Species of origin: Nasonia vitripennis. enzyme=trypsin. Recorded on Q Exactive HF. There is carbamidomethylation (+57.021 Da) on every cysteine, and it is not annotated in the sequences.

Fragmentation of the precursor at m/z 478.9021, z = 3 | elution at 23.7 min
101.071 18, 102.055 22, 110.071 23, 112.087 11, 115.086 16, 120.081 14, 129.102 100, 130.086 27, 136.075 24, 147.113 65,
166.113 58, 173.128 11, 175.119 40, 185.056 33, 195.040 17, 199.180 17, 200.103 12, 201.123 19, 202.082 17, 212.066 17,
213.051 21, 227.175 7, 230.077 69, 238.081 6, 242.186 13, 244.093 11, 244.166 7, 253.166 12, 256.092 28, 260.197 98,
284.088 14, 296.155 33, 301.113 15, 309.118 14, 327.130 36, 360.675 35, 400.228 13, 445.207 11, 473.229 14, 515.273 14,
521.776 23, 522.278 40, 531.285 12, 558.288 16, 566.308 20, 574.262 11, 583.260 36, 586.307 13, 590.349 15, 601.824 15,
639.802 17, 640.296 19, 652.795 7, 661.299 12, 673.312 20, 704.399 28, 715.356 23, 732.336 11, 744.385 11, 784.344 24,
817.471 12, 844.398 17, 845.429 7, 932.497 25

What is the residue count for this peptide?
It has 11 residues.

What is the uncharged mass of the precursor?
That works out to 1433.684 Da: (m/z − 1.00728) × 3.

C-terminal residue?
The residue is arginine (R).

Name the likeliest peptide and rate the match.
LRNMAEEMERR
Estimated probability: 0.99
Not ruled out: none

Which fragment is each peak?
immonium E 102.055, immonium R-NH3 112.087, y_2 2+ 166.113, y_1 175.119, b_2-NH3 253.166, y_4 2+ 296.155, y_5 2+ 360.675, p-NH3 3+ 473.229, b_4 515.273, y_9-H2O 2+ 574.262, y_9 2+ 583.260, b_5 586.307, y_10-NH3 2+ 652.795, y_10 2+ 661.299, b_6 715.356, b_7 844.398
Likely co-fragmented peptide: DNAAQDINSKDIK (3+, m/z 477.91): y_1 147.113, b_2 230.077, y_2 260.197, b_3 301.113, y_5 590.349, y_7 817.471, y_8 932.497